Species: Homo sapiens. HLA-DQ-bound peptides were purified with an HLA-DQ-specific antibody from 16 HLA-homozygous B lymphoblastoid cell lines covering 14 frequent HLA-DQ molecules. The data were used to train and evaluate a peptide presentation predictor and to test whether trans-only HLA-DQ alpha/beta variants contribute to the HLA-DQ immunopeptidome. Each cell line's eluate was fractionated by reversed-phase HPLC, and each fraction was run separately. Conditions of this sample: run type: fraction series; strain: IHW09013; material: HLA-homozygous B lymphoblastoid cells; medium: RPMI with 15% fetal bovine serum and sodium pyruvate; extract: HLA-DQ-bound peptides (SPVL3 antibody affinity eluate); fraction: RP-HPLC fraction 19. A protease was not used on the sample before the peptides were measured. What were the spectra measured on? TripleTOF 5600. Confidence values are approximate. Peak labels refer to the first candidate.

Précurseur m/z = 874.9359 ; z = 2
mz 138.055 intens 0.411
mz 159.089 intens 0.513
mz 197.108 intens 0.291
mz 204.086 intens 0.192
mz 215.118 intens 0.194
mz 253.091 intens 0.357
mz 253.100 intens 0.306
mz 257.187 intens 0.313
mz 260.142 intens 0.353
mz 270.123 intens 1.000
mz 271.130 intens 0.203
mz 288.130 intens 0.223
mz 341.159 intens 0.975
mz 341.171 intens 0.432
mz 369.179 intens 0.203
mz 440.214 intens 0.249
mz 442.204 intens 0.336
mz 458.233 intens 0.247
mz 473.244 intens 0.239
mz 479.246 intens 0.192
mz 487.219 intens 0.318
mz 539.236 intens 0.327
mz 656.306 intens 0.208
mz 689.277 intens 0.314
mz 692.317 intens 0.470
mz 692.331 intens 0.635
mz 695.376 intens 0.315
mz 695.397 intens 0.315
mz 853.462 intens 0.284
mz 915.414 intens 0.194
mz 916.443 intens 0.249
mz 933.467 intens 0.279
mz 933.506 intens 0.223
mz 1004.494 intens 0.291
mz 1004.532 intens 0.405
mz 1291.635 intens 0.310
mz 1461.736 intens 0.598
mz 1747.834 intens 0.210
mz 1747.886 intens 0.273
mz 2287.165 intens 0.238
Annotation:
- y6, 692.317
- y8 +QI, 933.467
- y9 +A, 1004.494
- y12 +DTA, 1291.635
- y14 +AV, 1461.736
- b2 +WT, 288.130
- b4 +AV, 458.233
- y8-H2O, 915.414
- y8-NH3, 916.443
- b2-H2O, 270.123
- b3-H2O, 341.159
- b4-H2O, 440.214
- b6-H2O, 656.306
- a2, 260.142
- immonium W, 159.089
- b2-H2O isotope, 271.130
Match: WTAVDTAAQISEQKSN (90%)
Bond coverage: 5 of 15
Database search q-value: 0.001